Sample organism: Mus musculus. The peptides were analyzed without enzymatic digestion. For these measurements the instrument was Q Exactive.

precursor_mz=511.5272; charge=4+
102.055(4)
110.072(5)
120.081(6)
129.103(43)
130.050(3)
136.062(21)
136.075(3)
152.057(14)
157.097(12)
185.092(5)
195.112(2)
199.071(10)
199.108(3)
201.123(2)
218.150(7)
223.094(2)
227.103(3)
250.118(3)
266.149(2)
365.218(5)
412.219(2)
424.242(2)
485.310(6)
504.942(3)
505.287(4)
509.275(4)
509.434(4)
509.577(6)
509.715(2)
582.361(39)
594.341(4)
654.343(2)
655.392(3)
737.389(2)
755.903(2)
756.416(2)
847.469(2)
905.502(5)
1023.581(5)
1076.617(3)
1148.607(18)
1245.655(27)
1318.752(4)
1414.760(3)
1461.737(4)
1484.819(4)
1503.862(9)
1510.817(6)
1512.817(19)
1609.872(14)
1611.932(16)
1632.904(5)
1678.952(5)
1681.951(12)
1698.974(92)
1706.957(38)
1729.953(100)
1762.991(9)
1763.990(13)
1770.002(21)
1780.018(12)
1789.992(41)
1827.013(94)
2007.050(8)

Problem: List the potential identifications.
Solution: (+42.01)-SSPPEGKLETKAGHPPAVKA 0.99

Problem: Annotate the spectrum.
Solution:
mz,ion
1729.95,y(17)
1827.01,y(18)
582.36,y(6)
199.07,b(2)-H2O
1503.86,y(15)
218.15,y(2)
485.31,y(5)
905.50,y(18)-NH3^2+
110.07,immonium H
365.22,int PPAV
1632.90,y(16)
1318.75,y(13)
1461.74,b(14)
102.06,a(1)
594.34,y(12)-H2O^2+
509.28,int PPEGK
1076.62,y(11)
130.05,b(1)
847.47,y(9)
412.22,int PEGK
201.12,y(2)-NH3
266.15,int PPA
424.24,y(9)^2+
654.34,int PEGKLE

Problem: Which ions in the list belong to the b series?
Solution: b1 and b14.

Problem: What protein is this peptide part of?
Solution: Death-associated protein 1 (Dap, Q91XC8), residues 2 to 21.

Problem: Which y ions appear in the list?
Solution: y2, y5, y6, y9, y11, y13, y15, y16, y17 and y18.